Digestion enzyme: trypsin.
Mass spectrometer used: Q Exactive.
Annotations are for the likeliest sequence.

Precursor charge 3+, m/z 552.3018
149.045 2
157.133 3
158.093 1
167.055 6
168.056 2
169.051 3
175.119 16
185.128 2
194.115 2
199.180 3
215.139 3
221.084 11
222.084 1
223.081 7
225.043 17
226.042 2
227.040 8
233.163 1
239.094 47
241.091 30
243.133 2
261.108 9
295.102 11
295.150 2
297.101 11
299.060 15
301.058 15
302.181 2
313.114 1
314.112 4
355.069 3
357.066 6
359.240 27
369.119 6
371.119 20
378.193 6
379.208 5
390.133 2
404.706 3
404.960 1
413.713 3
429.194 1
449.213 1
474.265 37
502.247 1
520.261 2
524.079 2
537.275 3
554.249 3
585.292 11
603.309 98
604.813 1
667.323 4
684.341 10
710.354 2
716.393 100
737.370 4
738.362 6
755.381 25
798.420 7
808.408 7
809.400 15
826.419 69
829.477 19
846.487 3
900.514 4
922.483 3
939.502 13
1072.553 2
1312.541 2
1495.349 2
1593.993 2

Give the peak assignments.
m/z 157.133: int. AL-CO
m/z 158.093: y1-NH3
m/z 175.119: y1
m/z 185.128: int. AL
m/z 215.139: int. LE-CO
m/z 243.133: int. LE
m/z 359.240: y3
m/z 378.193: b7++
m/z 379.208: b3
m/z 404.706: b8-H2O++
m/z 413.713: b8++
m/z 429.194: int. LEDA
m/z 449.213: b4-NH3
m/z 474.265: y4
m/z 537.275: b5
m/z 585.292: y5-H2O
m/z 603.309: y5
m/z 667.323: b6-NH3
m/z 684.341: b6
m/z 716.393: y6
m/z 737.370: b7-H2O
m/z 738.362: b7-NH3
m/z 755.381: b7
m/z 798.420: a8
m/z 808.408: b8-H2O
m/z 809.400: b8-NH3
m/z 826.419: b8
m/z 829.477: y7
m/z 900.514: y8
m/z 922.483: b9-NH3
m/z 939.502: b9

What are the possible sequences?
QLHSAFAALLEDALR (99%)

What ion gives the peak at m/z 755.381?
The m/z 755.381 peak is b7, meaning the first 7 residues (QLHSAFA), charge 1+.